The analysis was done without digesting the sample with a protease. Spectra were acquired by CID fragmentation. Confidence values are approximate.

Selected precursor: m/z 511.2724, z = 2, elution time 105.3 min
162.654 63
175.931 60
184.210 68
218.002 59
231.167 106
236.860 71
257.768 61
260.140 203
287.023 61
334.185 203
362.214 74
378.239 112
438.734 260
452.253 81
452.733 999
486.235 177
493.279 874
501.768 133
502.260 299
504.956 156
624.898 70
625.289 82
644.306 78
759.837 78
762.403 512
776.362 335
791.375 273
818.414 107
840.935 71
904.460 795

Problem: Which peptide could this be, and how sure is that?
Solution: KMPEGTFLV
Match probability: 99%
Also possible: -

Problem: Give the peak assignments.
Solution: 231.167 [y2], 260.140 [b2], 378.239 [y3], 452.733 [b8²⁺], 486.235 [b4], 644.306 [b6], 762.403 [y7], 791.375 [b7], 904.460 [b8]

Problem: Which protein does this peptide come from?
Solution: Cytokine-inducible SH2-containing protein (CISH, Q9NSE2), residues 98 to 106.